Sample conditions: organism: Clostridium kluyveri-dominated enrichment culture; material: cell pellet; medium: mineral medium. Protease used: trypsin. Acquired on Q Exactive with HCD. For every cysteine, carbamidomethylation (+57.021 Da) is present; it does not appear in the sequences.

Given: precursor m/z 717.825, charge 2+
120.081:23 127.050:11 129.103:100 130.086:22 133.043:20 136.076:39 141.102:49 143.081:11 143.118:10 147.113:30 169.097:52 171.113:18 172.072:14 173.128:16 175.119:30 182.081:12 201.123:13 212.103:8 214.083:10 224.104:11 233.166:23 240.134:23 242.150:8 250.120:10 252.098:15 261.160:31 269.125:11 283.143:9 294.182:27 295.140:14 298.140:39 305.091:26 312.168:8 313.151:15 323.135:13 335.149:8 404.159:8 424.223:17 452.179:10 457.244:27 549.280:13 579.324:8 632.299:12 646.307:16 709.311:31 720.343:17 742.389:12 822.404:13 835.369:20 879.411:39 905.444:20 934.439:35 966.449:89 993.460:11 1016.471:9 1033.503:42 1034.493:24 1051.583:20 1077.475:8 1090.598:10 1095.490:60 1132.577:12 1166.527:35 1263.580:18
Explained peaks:
- imm C(cam), 133.04
- b2, 172.07
- y1, 175.12
- b3-NH3, 252.10
- b3, 269.13
- internal NPA, 283.14
- internal PAE, 298.14
- b4-NH3, 323.14
- y2, 335.15
- b5-NH3, 452.18
- y4, 549.28
- y11²⁺, 632.30
- y5, 709.31
- y6, 822.40
- y7, 879.41
- y8, 966.45
- y9-H2O, 1077.48
- y9, 1095.49
- y10, 1166.53
- y11, 1263.58
Assignment: GNPAESGLCTLCR 99%
Modifications: only the fixed ones
Calculated monoisotopic mass: 1433.6391 Da
Intensity explained: 34%